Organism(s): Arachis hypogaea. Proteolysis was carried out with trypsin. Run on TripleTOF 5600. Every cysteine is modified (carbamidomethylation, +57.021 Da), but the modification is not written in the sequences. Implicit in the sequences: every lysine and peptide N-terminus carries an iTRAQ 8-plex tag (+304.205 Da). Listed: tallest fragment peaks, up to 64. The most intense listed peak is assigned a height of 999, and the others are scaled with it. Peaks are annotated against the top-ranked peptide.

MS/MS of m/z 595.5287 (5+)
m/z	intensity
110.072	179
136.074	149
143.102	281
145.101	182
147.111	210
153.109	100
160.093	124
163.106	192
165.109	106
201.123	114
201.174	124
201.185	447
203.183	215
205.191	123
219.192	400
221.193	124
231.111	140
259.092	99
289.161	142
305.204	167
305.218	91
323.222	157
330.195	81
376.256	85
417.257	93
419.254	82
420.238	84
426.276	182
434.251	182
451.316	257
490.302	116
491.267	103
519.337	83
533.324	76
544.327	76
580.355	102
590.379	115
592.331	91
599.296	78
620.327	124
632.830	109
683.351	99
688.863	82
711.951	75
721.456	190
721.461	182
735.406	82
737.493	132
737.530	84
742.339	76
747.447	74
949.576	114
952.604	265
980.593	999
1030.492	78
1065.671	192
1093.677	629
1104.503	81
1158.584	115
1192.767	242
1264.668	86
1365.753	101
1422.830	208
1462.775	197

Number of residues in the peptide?
A total of 18 residues.

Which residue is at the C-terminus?
K, that is, lysine.

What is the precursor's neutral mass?
Using (m/z − 1.00728) × 5, the mass is 2972.607 Da.

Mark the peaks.
m/z 451.316: y1 +K
m/z 721.461: y3 +NR
m/z 949.576: y5 +IN[Deamidated]
m/z 1264.668: y8 +GEE
m/z 632.830: y8²⁺
m/z 1365.753: y9 +T
m/z 683.351: y9²⁺
m/z 1462.775: y10 +P
m/z 737.530: b1 +K
m/z 426.276: b2²⁺ +N
m/z 980.593: b3 +E
m/z 1093.677: b4 +I
m/z 1192.767: b5 +V
m/z 590.379: y2-NH3
m/z 1422.830: b7-H2O
m/z 711.951: b7-H2O²⁺
m/z 747.447: b8-H2O²⁺
m/z 952.604: a3
m/z 1065.671: a4

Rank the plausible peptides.
KNEIVFTAPTGEEIN[Deamidated]NRK (0.90)

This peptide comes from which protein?
MBD domain-containing protein (Ahy_A01g001226, A0A445EME7), residues 39 to 56.